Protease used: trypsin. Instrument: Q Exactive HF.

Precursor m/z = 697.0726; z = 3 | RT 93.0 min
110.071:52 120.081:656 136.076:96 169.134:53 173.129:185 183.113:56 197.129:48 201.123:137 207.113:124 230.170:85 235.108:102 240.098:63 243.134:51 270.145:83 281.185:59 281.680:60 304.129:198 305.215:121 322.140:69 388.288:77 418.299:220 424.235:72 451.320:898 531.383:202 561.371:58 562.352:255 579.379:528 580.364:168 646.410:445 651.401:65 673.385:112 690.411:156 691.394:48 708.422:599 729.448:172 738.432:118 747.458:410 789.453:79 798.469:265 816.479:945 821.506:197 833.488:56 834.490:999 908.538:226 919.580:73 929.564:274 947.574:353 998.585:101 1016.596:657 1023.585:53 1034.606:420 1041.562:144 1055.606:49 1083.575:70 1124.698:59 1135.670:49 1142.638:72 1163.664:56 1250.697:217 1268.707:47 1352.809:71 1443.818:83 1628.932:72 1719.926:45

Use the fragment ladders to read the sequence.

For the precursor at m/z 697.0726 in charge state 3+, the neutral mass is 2088.196 Da.

For the y series, read from the C-terminus and start from water plus a proton (19.018):
y1 451.320: +432.302 = K(+304.21)
y2 579.379: +128.059 = Q
y3 708.422: +129.043 = E
y4 821.506: +113.084 = L/I
y5 908.538: +87.032 = S
y6 1055.606: +147.068 = F
y7 1142.638: +87.032 = S
Interval from the last y ion to the full peptide (MH+): 946.57 = a gap of unknown composition

b series, N-terminal end first, starting from the mass of a proton (1.007):
b1 418.299: +417.292 = L/I with the terminal +304.21
b2 531.383: +113.084 = L/I
b3 646.410: +115.027 = D
b4 747.458: +101.048 = T
b5 834.490: +87.032 = S
b6 947.574: +113.084 = L/I
b7 1034.606: +87.032 = S
b9 1268.707: +234.101 = a gap that fits A + Y, or F + S, or H + P (order open)

The peptide that matches is (tmtpro)-LLDTSISFSLEQK(tmtpro), with a calculated mass of 2088.196 Da. Telling L from I takes more than these masses.

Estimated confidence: 99%
Annotated peaks:
y1: 451.320
y2: 579.379
y3: 708.422
y4: 821.506
y5: 908.538
y6: 1055.606
y7: 1142.638
b1: 418.299
b2: 531.383
b3: 646.410
b4: 747.458
b5: 834.490
b6: 947.574
b7: 1034.606
b9: 1268.707
y2-18: 561.371
y2-17: 562.352
y2-17(2+): 281.680
y3-18: 690.411
b4-18: 729.448
b5-18: 816.479
b6-18: 929.564
b7-18: 1016.596
b8-18: 1163.664
b9-18: 1250.697
a6: 919.580
p-17(3+): 691.394
internal SI-28: 173.129
internal SI-18: 183.113
internal SI: 201.123
internal SF-28: 207.113
internal SF: 235.108
internal LE: 243.134
internal SFS-18: 304.129
internal SFS: 322.140
immonium F: 120.081
intact tag: 305.215